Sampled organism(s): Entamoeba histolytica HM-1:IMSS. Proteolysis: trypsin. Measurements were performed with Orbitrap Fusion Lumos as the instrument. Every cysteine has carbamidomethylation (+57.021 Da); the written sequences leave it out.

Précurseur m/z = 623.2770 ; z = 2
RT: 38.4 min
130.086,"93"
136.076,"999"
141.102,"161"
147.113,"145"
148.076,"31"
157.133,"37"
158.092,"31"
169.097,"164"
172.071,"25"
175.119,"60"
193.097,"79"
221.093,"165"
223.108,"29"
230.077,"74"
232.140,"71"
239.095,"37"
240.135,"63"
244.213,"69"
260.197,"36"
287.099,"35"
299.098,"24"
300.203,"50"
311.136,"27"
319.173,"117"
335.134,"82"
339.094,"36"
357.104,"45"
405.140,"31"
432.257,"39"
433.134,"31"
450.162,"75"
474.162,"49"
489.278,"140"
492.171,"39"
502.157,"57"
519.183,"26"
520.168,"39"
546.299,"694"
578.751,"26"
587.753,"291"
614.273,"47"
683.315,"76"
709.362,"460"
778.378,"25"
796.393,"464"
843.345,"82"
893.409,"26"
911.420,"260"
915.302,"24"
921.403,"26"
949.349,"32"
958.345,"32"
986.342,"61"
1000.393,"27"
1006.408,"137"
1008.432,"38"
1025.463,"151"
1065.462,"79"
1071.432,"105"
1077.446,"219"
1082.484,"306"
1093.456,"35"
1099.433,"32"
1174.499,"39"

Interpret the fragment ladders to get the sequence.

The precursor sits at m/z 623.2770 with charge 2+, so the neutral mass is 1244.539 Da.

Reading the y ions from the C-terminus, with water plus a proton (19.018) as the start:
y1 175.119: +156.101 = R
y2 232.140: +57.021 = G
y3 319.173: +87.033 = S
y4 432.257: +113.084 = L/I
y5 489.278: +57.021 = G
y6 546.299: +57.021 = G
y7 709.362: +163.063 = Y
y8 796.393: +87.031 = S
y9 911.420: +115.027 = D
y10 1025.463: +114.043 = N
y11 1082.484: +57.021 = G
Final y -> MH+: 163.06 = Y

Here is the b series, read from the N-terminus and starting from a proton (1.007):
b2 221.093: +220.086 = a gap, perhaps G + Y
b3 335.134: +114.041 = N
b4 450.162: +115.028 = D
b(n) 1071.432: +621.270 = a gap, not read here
Remaining mass between the last b ion and MH+ - H2O: 156.10 = R

It matches YGNDSYGGLSGR, which is 1244.542 Da by calculation. Caveat: nothing in these steps tells L from I.

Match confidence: confident
What each peak is:
175.119,y1+
232.140,y2+
319.173,y3+
432.257,y4+
489.278,y5+
546.299,y6+
709.362,y7+
796.393,y8+
911.420,y9+
1025.463,y10+
1082.484,y11+
221.093,b2+
335.134,b3+
450.162,b4+
1071.432,b11+
158.092,y1-NH3+
778.378,y8-H2O+
893.409,y9-H2O+
1008.432,y10-NH3+
1065.462,y11-NH3+
433.134,b4-NH3+
519.183,b5-H2O+
520.168,b5-NH3+
193.097,a2+
614.273,prec-H2O++
172.071,internal GN
230.077,internal ND
287.099,internal GND
136.076,immonium Y